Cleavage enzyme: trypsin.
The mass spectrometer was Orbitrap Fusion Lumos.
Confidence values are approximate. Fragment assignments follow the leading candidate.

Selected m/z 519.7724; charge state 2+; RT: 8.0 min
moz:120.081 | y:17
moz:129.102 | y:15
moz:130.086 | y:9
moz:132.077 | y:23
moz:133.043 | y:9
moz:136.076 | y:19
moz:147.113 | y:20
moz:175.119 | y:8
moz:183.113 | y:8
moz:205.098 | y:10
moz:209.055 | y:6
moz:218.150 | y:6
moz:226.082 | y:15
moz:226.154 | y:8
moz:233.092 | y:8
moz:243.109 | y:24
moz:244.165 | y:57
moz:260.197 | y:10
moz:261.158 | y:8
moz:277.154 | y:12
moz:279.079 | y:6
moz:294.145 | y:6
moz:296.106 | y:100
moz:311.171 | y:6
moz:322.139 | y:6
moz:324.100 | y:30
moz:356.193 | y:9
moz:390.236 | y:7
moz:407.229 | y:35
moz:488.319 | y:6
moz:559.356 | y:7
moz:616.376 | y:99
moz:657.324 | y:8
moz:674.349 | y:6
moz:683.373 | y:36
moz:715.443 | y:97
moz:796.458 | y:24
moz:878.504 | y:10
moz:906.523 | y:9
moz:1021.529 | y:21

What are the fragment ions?
175.12 y1, 488.32 y4, 559.36 y5, 616.38 y6, 715.44 y7, 878.50 y8, 324.10 b2, 133.04 a1, 296.11 a2, 136.08 immonium Y

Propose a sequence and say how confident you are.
{"C(+57.02)YVGATVLR": "99%"}